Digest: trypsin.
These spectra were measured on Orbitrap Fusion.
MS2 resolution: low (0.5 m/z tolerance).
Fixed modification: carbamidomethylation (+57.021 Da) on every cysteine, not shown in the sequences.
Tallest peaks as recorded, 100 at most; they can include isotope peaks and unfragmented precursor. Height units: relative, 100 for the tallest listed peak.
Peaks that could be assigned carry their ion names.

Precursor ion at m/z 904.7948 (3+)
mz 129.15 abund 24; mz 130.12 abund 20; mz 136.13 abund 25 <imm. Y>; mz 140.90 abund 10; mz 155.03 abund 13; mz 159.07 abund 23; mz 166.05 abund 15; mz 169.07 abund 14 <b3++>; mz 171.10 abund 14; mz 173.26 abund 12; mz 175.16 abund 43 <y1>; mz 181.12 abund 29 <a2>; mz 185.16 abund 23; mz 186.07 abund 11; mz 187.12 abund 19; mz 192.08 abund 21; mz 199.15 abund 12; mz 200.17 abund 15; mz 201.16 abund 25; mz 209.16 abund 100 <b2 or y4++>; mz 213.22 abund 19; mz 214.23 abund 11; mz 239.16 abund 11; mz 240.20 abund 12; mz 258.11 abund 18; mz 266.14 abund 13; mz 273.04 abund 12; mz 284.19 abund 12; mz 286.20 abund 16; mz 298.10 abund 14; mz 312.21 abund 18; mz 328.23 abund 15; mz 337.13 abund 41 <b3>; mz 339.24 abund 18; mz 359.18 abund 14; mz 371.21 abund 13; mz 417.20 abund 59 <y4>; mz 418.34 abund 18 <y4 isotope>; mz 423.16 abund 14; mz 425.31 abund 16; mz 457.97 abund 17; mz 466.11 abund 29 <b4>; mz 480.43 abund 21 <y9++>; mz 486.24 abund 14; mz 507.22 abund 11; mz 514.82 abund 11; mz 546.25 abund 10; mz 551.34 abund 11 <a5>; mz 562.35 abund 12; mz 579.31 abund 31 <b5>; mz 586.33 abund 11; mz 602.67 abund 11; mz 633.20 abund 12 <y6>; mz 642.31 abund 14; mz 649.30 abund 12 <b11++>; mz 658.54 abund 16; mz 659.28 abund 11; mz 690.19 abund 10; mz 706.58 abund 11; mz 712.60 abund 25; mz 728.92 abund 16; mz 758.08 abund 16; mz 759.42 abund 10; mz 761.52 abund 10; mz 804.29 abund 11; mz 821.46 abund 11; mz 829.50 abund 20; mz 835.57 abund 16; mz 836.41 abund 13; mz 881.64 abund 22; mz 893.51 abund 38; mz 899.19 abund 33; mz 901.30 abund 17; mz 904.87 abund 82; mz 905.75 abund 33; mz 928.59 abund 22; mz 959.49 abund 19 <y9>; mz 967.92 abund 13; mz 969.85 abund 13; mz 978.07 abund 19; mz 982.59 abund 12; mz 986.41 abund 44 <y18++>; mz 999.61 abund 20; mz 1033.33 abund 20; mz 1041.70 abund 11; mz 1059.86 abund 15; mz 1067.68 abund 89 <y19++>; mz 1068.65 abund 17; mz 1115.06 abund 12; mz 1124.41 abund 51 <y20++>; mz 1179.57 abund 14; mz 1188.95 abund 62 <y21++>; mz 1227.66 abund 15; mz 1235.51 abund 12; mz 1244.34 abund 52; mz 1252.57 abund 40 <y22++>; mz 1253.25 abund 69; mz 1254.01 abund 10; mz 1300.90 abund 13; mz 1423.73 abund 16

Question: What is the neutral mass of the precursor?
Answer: By the relation M = (m/z − 1.00728) × 3, M is 2711.363 Da.

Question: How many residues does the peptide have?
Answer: The peptide is 24 residues long.

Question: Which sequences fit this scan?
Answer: AHQEIYNSLLQVLEDGRLTDGQGR
Conf.: confident